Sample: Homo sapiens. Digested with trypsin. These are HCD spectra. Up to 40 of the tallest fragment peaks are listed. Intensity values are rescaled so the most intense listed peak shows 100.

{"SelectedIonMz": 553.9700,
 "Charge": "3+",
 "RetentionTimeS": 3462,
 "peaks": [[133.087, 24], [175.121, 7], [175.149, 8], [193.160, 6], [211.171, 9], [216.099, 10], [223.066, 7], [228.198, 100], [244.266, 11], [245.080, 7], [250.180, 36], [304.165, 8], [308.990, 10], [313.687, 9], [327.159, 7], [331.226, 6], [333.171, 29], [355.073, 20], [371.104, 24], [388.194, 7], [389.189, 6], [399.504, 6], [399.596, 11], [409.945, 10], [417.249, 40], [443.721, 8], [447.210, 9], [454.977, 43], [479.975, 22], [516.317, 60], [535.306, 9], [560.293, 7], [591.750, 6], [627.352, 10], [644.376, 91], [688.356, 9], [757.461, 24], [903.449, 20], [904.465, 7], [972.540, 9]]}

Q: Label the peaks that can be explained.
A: 175.12 (y1), 304.17 (y2), 417.25 (y3), 516.32 (y4), 644.38 (y5), 757.46 (y6), 972.54 (y8), 447.21 (b3), 560.29 (b4), 688.36 (b5), 903.45 (b7), 627.35 (y5-NH3), 313.69 (y5-H2O 2+), 216.10 (int(QS)), 389.19 (int(M(ox)IQ))

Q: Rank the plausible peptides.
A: LWM(ox)IQSQIQVIER - 0.99

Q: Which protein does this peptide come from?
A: Leucine-rich repeat-containing protein 4C (LRRC4C, Q9HCJ2), residues 248 to 260.

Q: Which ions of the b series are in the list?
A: b3, b4, b5 and b7.

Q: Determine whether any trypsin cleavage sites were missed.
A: Missed cleavages: none.